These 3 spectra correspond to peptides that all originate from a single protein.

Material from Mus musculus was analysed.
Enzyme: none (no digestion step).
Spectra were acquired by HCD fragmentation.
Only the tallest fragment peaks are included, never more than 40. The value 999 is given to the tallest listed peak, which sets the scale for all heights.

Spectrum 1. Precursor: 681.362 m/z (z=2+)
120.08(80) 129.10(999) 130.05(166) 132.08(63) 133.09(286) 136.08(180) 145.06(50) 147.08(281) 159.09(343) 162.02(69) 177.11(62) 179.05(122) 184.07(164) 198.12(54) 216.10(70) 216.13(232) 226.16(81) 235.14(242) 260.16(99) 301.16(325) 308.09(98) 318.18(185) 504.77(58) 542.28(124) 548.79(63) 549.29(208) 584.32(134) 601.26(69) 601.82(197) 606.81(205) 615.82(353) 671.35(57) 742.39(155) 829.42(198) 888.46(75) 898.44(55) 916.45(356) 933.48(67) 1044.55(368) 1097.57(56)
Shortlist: {"(+42.01)-AGRSAVSASSKWL": "99%"}
Matched peaks: 1044.55 = b11+, 916.45 = b10+, 615.82 = b12++, 159.09 = imm W, 606.81 = b12-H2O++, 829.42 = b9+, 318.18 = y2+, 742.39 = b8+, 584.32 = b6+, 888.46 = a10+, 671.35 = b7+, 898.44 = b10-H2O+

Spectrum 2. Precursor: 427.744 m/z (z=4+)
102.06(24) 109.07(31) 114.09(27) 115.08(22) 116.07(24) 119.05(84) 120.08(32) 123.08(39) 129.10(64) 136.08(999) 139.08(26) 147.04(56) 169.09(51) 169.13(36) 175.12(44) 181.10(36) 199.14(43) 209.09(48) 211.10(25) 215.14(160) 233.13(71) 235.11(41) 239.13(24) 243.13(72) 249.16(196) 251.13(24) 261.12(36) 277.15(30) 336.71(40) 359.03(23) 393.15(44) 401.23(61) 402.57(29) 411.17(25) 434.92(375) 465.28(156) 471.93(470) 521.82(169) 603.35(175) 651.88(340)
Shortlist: {"YLEPYLKEVIRER": "99%"}
Matched peaks: 136.08 = imm Y, 434.92 = y10+++, 651.88 = y10++, 249.16 = a2+, 603.35 = y9++, 521.82 = y8++, 215.14 = internal LE-CO, 465.28 = y7++, 243.13 = internal LE, 233.13 = internal PY-CO, 401.23 = y6++, 175.12 = y1+, 336.71 = y5++, 261.12 = internal PY, 277.15 = b2+, 402.57 = y9+++, 102.06 = imm E

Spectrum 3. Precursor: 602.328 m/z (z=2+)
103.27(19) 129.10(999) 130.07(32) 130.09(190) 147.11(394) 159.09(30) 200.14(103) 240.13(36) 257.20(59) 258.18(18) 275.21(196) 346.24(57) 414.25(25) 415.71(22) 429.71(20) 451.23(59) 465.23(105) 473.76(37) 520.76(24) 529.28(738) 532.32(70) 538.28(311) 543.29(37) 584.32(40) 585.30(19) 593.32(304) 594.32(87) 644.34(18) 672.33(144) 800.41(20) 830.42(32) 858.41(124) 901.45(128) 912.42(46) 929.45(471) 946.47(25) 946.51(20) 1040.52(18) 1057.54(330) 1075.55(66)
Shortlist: {"KEREEWAKK": "99%"}
Matched peaks: 129.10 = y1-H2O+, 529.28 = b8++, 929.45 = b7+, 147.11 = y1+, 1057.54 = b8+, 538.28 = y8++, 593.32 = parent-H2O++, 275.21 = y2+, 130.09 = y1-NH3+, 672.33 = b5+, 901.45 = a7+, 858.41 = b6+, 465.23 = b7++, 200.14 = internal AK, 532.32 = y4+, 1075.55 = y8+, 257.20 = y2-H2O+, 346.24 = y3+, 912.42 = b7-NH3+, 543.29 = b4+, 473.76 = y7++, 240.13 = b2-H2O+, 830.42 = a6+, 159.09 = imm W, 414.25 = b3+, 520.76 = b8-NH3++, 429.71 = b6++, 946.51 = y7+, 644.34 = y5-NH3+, 1040.52 = b8-NH3+, 258.18 = y2-NH3+

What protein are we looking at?
Cytochrome b-c1 complex subunit 7 (Uqcrb, Q9D855).

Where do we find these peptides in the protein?
AGRSAVSASSKWL (2-14), YLEPYLKEVIRER (90-102), KEREEWAKK (103-111).

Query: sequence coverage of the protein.
Residue count: 35 covered of 111 total (32%).